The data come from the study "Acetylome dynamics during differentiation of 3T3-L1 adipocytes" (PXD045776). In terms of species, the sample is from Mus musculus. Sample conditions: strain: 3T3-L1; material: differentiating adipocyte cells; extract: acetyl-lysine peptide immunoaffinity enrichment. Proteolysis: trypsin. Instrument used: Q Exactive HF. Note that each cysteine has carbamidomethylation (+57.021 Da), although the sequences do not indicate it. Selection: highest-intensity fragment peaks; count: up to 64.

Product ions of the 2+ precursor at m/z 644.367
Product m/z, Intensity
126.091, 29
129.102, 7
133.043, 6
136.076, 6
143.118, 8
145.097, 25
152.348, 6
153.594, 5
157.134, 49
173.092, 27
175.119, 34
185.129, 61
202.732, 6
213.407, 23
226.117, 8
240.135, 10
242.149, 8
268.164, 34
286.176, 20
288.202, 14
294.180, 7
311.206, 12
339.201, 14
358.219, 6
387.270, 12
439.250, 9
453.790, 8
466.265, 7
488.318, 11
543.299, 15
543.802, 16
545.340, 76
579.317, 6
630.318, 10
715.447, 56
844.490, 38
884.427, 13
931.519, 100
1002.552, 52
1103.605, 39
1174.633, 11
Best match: LATASEK(ac)GTVIR [secure, 99%]
Modified residues: acetylation on K7; Chemical formula: C55H98N16O19; Explained intensity: 85%; From protein: WD repeat domain phosphoinositide-interacting protein 2 (Wipi2, Q80W47); Order not shown by the fragments: none
Marked peaks: y1 at 175.119, y2 at 288.202, y3 at 387.270, y4 at 488.318, y5 at 545.340, y6 at 715.447, y7 at 844.490, y8 at 931.519, y8^2 at 466.265, y9 at 1002.552, y10 at 1103.605, y11 at 1174.633, b2 at 185.129, b3 at 286.176, y10-18^2 at 543.299, y11-17^2 at 579.317, b3-18 at 268.164, b4-18 at 339.201, b9-17 at 884.427, a2 at 157.134, AT-28 internal at 145.097, AT internal at 173.092, Imm-K(ac)-17 at 126.091, Imm-K(ac) at 143.118, y10-18^2 M+1 at 543.802